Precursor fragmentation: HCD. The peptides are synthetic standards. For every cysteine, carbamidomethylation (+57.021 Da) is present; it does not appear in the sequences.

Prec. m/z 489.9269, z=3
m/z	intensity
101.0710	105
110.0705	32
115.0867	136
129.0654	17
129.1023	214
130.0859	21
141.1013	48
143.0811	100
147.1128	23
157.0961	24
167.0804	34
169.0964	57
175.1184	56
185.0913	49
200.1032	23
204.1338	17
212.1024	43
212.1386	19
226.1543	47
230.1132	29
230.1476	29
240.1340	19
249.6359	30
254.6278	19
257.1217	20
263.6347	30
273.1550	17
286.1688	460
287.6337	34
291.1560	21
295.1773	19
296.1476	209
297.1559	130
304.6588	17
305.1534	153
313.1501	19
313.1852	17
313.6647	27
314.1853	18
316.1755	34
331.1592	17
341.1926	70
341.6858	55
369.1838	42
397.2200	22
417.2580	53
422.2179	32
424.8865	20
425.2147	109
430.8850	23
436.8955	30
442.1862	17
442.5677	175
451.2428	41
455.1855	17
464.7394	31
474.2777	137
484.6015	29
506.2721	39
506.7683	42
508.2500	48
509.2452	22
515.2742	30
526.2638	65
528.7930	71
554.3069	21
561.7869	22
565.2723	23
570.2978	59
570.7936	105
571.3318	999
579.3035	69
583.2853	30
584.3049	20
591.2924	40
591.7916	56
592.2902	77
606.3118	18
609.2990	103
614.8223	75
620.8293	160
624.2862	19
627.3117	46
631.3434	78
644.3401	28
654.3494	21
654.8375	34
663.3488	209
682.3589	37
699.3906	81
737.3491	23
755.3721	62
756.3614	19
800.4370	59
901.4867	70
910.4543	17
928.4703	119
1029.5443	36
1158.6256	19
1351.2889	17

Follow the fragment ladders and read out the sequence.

The neutral mass of the precursor (m/z 489.9269, 3+) is 1466.759 Da.

y ladder, starting at 19.018 for water plus a proton, read from the C-terminus:
y1 175.1184: +156.1006 = R
y(n) 417.2580: +242.1396 = tentatively E + L/I, or K + N, order unknown
y(n) 474.2777: +57.0197 = G
y(n) 571.3318: +97.0541 = P
y(n) 699.3906: +128.0588 = Q
y(n) 800.4370: +101.0464 = T
y(n) 901.4867: +101.0497 = T
y(n) 1029.5443: +128.0576 = Q
Spacing between the final y ion and MH+: 438.22 = unidentified residues

From the N-terminus, the b series, with one proton (1.007) as its origin:
b2 143.0811: +142.0738 = tentatively A + A
b3 240.1340: +97.0529 = P

Across the two ladders, b 240.1340 to the complement of y 1029.5443: 199.10 = tentatively A + Q, order unknown

Result: [gap 142.0738]P[gap 199.10]QTTQPG[gap 242.1396]R, incomplete where a mass is shown.

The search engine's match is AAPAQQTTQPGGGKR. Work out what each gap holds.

142.0738 Da is AA, whose residues add up to 142.074.
199.10 Da is AQ, whose residues add up to 199.096.
242.1396 Da is GGK, whose residues add up to 242.138.
Whole peptide: calculated 1466.759 Da, measured 1466.759.

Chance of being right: 99%
Ion assignments: 175.1184 [y1], 417.2580 [y4], 474.2777 [y5], 571.3318 [y6], 286.1688 [y6^2], 699.3906 [y7], 800.4370 [y8], 901.4867 [y9], 451.2428 [y9^2], 1029.5443 [y10], 515.2742 [y10^2], 579.3035 [y11^2], 614.8223 [y12^2], 663.3488 [y13^2], 442.5677 [y13^3], 143.0811 [b2], 240.1340 [b3], 554.3069 [y6-17], 682.3589 [y7-17], 341.6858 [y7-17^2], 506.2721 [y10-18^2], 570.2978 [y11-18^2], 570.7936 [y11-17^2], 606.3118 [y12-17^2], 654.3494 [y13-18^2], 654.8375 [y13-17^2], 115.0867 [a2], 212.1386 [a3], 141.1013 [int(AP-28)], 169.0964 [int(AP)], 200.1032 [int(AQ)], 212.1024 [int(PGG)], 230.1132 [int(QT)], 257.1217 [int(QQ)], 297.1559 [int(PAQ)], 313.1501 [int(QTT-18)], 331.1592 [int(QTT)], 397.2200 [int(PGGGK)], 425.2147 [int(PAQQ)], 526.2638 [int(PAQQT)], 627.3117 [int(PAQQTT)], 101.0710 [imm. Q]